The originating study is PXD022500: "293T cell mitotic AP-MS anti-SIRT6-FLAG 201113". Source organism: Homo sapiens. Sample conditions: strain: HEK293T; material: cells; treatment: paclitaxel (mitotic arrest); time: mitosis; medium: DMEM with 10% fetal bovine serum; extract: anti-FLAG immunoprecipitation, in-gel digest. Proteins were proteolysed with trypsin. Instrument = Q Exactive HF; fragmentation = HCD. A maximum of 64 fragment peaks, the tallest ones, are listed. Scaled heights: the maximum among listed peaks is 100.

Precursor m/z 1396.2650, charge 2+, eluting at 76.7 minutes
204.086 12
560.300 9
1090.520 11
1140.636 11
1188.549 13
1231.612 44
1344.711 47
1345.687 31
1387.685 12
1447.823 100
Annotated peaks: 560.30 (y5), 1140.64 (y10), 1447.82 (y13), 1231.61 (b11), 1344.71 (b12)
Assignment: TGEFLAFQTVHLPPLPEQLLELGNK
ID confidence: low, 60%
Next best: none
Observed mass: 2790.515 Da